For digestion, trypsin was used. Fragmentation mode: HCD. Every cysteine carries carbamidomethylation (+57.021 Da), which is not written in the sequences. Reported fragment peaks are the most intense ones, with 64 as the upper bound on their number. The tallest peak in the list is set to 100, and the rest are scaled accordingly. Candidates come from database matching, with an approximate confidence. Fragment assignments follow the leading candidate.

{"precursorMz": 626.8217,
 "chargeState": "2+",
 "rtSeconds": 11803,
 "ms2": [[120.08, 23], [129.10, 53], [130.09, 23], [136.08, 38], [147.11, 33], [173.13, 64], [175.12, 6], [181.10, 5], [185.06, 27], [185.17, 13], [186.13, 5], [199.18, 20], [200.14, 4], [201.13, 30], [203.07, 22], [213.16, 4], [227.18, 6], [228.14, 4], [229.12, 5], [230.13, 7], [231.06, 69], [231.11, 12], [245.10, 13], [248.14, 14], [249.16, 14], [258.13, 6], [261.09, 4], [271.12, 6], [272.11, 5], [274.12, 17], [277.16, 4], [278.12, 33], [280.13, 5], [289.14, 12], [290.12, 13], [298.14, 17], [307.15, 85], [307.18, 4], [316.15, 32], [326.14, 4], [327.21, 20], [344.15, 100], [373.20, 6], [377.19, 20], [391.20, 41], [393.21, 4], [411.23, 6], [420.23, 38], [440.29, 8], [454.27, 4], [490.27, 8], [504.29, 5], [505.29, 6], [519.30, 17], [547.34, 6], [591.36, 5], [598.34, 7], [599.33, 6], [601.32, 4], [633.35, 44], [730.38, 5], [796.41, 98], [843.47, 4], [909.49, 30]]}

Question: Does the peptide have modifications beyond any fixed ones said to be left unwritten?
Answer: No reportable modification.

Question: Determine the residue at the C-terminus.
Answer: K = lysine.

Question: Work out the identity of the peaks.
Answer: y1-H2O = 129.10, y1-NH3 = 130.09, immonium Y = 136.08, y1 = 147.11, internal-VI-CO = 185.17, internal-LL-CO = 199.18, internal-DL-CO = 201.13, a2 = 203.07, internal-VI = 213.16, internal-LL = 227.18, internal-DL = 229.12, b2 = 231.06, internal-LY-CO = 249.16, internal-IC = 274.12, internal-LY = 277.16, internal-YN = 278.12, y2-H2O = 289.14, y2-NH3 = 290.12, y2 = 307.15, a3 = 316.15, b3-H2O = 326.14, internal-NVI = 327.21, b3 = 344.15, internal-VIC = 373.20, internal-YNV = 377.19, internal-LYN = 391.20, y3 = 420.23, internal-LYNV = 490.27, internal-LLYN = 504.29, y4 = 519.30, y5 = 633.35, y6 = 796.41, y7 = 909.49

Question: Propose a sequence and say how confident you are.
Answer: DDLLYNVICK
Match probability: 0.99
Other contenders: -

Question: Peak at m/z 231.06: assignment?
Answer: The ion b2 accounts for m/z 231.06: the first 2 residues (DD), charge 1+.

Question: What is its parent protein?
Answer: Ephrin type-B receptor 3 (EPHB3, P54753), residues 369 to 378.

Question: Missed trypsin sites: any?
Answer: Missed sites: 0.